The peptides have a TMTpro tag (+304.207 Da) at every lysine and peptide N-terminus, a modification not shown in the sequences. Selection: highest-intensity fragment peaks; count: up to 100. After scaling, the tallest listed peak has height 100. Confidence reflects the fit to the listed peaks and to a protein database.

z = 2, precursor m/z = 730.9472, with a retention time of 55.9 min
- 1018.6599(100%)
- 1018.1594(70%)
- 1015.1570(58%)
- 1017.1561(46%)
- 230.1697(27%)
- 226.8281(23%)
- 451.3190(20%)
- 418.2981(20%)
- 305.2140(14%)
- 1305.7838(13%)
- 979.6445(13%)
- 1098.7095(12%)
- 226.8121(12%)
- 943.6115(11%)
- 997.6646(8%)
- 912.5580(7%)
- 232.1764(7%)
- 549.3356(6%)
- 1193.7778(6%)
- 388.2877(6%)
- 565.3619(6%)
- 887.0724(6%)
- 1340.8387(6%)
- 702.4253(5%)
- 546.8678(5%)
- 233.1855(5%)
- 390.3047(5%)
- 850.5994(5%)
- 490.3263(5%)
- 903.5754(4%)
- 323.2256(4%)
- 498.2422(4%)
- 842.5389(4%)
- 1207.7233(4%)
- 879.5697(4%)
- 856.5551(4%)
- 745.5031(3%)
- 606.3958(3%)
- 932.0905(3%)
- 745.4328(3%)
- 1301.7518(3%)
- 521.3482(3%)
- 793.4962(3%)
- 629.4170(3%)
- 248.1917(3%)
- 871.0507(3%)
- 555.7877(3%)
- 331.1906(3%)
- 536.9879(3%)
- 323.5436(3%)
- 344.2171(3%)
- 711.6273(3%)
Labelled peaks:
451.3190 → y1 +K
565.3619 → y2 +N
702.4253 → y3 +H
912.5580 → y5 +PL
418.2981 → b1 +L
549.3356 → b2 +M
390.3047 → a1
521.3482 → a2
305.2140 → whole tag
Leading candidate: LMPLHNK
ID confidence: 90%
PTMs: only the fixed ones
Molecular formula: C54[13C]14H115N13[15N]4O15S
Calculated mass: 1459.8830 Da
Mass error: -2.2 ppm
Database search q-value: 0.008
Stretches of unproven order: P3-L4

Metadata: The proteins underwent trypsin digestion. Instrument | Orbitrap Fusion Lumos.